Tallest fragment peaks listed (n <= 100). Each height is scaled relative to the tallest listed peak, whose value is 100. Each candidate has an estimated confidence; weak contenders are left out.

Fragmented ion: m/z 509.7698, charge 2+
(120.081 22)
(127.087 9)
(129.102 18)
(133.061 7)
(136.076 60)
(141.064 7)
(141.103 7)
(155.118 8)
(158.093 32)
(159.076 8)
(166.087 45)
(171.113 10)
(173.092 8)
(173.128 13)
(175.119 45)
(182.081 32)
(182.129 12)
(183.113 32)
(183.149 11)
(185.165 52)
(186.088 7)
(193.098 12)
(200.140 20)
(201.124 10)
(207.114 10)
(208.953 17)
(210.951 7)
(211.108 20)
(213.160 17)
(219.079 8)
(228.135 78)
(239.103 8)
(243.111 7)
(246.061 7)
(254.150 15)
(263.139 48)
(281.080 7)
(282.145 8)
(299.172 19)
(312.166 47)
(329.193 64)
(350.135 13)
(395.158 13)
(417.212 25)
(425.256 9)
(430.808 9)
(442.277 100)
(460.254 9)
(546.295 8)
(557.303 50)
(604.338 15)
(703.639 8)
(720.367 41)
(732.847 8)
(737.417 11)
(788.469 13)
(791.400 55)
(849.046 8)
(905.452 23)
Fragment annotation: 175.119 y1 +R, 329.193 y3 +PG, 442.277 y4 +I, 557.303 y5 +D, 720.367 y6 +Y, 791.400 y7 +A, 905.452 y8 +N, 228.135 b2 +IN, 299.172 b3 +A, 158.093 y1-NH3, 312.166 y3-NH3, 425.256 y4-NH3, 211.108 b2-NH3, 282.145 b3-NH3, 200.140 a2, 186.088 int NA, 350.135 int AYD, 136.076 imm Y
Possible peptides:
1. INAYDIPGR, firm
Modified residues: none | Calculated monoisotopic mass: 1017.5243 Da | Mass error: +0.7 ppm | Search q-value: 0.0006 | Protein: PABC domain-containing protein (PTSG_12289, F2UA05) | Position in protein: 234-242 | Taxon: Salpingoeca rosetta | Precursor neutral mass: 1017.525 Da | Stretches of unproven order: P7-G8

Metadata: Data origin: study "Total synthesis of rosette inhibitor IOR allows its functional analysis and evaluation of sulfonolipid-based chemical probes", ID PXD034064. The digesting enzyme was trypsin.